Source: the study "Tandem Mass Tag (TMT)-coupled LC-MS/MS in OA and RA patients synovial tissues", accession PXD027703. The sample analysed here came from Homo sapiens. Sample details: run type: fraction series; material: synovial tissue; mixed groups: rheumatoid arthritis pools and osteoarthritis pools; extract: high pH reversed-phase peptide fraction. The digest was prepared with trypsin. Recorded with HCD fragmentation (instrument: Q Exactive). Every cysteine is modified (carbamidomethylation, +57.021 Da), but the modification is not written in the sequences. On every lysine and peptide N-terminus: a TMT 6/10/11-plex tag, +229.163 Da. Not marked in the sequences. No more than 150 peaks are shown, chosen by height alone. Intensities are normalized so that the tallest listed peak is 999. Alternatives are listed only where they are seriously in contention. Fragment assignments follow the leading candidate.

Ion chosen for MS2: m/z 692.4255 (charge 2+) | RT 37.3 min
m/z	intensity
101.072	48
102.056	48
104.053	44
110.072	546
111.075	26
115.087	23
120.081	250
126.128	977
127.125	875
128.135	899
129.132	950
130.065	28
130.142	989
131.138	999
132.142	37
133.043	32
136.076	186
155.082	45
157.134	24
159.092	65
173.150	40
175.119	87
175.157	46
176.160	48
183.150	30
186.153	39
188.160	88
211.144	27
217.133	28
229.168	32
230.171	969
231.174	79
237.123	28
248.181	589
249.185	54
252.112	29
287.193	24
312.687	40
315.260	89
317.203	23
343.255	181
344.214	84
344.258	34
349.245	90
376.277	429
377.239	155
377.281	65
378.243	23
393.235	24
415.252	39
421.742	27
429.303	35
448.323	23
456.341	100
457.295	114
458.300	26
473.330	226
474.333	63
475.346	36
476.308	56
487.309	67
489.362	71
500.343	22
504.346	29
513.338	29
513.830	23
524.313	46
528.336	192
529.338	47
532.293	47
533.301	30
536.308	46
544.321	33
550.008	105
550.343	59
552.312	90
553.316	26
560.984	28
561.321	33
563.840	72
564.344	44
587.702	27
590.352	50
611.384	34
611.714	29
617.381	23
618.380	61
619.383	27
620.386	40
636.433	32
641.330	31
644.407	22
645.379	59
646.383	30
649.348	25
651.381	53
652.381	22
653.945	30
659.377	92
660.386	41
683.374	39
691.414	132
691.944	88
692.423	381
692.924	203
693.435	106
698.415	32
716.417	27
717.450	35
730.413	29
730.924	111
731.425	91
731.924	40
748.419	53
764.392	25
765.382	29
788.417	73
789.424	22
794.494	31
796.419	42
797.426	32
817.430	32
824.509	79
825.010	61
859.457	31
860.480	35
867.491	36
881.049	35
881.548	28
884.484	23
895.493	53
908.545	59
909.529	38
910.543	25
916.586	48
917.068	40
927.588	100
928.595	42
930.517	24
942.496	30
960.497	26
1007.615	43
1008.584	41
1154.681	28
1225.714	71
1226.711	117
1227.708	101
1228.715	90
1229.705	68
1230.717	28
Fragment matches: 376.277: y1 | 489.362: y2 | 636.433: y3 | 794.494: y5 | 908.545: y6 | 1007.615: y7 | 377.239: b1 | 476.308: b2 | 590.352: b3 | 748.419: b5 | 895.493: b6 | 1008.584: b7 | 730.413: b5-H2O | 349.245: a1 | 867.491: a6 | 692.423: precursor(2+) | 120.081: Imm-F | 230.171: tag ion | 126.128: reporter | 127.125: reporter | 128.135: reporter | 129.132: reporter | 130.142: reporter | 131.138: reporter | 132.142: reporter iso1 | 231.174: tag ion iso1 | 377.281: y1 iso1 | 378.243: b1 iso1 | 692.924: precursor(2+) iso1
Proposed peptides:
#1 FVNTGFIK (confidence 0.98)
Chemical formula: C61[13C]8H108N12[15N]2O15; Calculated mass: 1382.8328 Da; Precursor error: +2.7 ppm; Explained intensity: 55%; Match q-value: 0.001; Protein match: Estradiol 17-beta-dehydrogenase 11 (HSD17B11, Q8NBQ5); Residues: 220-227; Protein's organism: Homo sapiens; Measured neutral mass: 1382.836 Da; Peptide ends: one end was not made by the enzyme; Order not fixed by the main ion series: T4-G5